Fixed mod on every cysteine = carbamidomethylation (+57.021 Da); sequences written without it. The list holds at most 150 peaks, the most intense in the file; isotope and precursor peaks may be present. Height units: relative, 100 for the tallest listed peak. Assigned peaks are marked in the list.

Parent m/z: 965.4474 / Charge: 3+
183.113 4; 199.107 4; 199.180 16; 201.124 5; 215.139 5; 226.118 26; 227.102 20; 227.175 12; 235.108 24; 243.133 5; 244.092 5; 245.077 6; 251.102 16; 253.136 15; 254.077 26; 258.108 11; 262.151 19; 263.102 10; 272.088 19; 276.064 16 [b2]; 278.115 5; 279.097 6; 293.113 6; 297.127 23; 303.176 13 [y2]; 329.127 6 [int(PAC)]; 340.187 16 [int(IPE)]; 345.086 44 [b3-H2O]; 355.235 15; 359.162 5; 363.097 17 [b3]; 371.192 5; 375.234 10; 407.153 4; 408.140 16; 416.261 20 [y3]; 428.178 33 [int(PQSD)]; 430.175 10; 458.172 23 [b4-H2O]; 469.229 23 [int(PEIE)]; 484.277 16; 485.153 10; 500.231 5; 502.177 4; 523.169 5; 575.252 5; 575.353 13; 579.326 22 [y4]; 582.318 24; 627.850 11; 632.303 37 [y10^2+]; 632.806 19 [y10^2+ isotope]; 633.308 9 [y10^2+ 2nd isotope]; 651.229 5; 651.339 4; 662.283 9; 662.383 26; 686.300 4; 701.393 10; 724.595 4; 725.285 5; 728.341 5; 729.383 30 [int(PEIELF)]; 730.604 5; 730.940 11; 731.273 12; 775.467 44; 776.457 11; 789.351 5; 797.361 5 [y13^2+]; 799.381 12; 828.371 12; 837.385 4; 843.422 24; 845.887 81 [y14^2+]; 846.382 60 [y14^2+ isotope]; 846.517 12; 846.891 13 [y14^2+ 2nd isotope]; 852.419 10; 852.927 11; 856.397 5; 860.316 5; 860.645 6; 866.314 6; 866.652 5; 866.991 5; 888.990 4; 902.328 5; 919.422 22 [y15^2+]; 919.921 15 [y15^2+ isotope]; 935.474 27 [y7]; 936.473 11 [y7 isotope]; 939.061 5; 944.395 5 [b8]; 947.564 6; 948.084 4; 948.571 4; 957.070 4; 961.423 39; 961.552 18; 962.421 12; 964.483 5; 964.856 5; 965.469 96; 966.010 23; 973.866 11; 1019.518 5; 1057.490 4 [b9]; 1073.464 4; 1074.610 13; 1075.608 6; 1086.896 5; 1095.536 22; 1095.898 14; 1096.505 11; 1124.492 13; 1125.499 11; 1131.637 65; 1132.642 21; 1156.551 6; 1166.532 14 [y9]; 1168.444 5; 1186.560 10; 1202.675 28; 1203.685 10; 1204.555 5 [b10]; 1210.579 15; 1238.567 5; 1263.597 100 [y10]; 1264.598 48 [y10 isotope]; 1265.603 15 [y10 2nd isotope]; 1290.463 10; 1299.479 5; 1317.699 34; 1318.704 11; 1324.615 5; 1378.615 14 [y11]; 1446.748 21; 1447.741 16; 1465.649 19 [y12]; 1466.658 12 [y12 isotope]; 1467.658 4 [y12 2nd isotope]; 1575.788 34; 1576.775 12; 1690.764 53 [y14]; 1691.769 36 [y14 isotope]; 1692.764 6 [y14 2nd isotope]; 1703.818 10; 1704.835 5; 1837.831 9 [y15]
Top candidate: DCSIPEIELFPQSDPACCPVYIQR
Confidence: near certain
Error: +4.1 ppm | Backbone bonds with an ion: 14 of 23 | Organism: Homo sapiens | Measured neutral mass: 2893.320 Da | Order not shown by the fragments: D1-C2, I4-E8, A16-C17, C18-V20, Q23-R24

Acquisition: Taxon: Homo sapiens. Conditions of this sample: run type: fraction series; material: cell lysate tryptic digest; method: 2D SCX-RP UHPLC-MS/MS, long gradients; fraction: SCX 10 mM salt step. Digested with trypsin. Fragment ions were generated by HCD.